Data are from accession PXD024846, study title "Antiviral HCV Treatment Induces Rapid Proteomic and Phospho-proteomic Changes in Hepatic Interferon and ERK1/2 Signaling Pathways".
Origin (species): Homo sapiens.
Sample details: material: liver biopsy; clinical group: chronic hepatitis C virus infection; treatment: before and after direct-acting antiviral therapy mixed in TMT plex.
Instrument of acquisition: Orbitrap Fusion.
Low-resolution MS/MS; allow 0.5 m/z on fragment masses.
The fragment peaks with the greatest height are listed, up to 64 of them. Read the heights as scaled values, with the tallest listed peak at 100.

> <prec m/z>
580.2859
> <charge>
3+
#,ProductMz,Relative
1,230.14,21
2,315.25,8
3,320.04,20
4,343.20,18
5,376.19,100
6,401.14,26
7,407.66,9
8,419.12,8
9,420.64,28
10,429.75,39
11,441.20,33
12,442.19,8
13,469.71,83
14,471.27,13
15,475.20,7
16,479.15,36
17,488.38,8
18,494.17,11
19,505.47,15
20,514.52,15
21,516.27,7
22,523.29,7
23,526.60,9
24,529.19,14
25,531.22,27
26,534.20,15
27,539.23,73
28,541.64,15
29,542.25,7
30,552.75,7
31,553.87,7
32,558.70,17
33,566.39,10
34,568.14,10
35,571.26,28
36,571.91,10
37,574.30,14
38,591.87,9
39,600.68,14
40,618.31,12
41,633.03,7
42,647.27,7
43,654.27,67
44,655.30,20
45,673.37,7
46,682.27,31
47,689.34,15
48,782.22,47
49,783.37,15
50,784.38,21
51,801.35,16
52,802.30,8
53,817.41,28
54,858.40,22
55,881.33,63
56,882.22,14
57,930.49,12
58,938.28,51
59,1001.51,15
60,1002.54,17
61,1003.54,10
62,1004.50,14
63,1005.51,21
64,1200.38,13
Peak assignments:
ion	m/z
y1 +K[TMT6plex]	376.19
y2 +Y	539.23
y3 +D	654.27
y4 +F	801.35
y4²⁺	401.14
y5 +G	858.40
y5²⁺	429.75
y6²⁺ +V	479.15
b5	782.22
b6 +V	881.33
b6²⁺	441.20
b7 +G	938.28
b7²⁺	469.71
b9 +FD	1200.38
b9²⁺	600.68
b10²⁺ +Y	682.27
b3-H3PO4	542.25
b8-H3PO4²⁺	494.17
b8-H2O²⁺	534.20
b9-H2O²⁺	591.87
b10-H3PO4²⁺	633.03
b10-H2O²⁺	673.37
b7-H3PO4²⁺ or y5-H2O²⁺	420.64
prec-H2O³⁺	574.30
y3 isotope	655.30
y4 isotope	802.30
b6 isotope	882.22
Hits:
- [TMT6plex]-QDS[Phospho]AAVGFDYK[TMT6plex] (prob. 0.98)
Chemical formula: C69[13C]8H118N15[15N]2O26P
Monoisotopic mass: 1737.8381 Da
Error: -1.3 ppm
Backbone bonds with an ion: 6 of 10
Taxon: Homo sapiens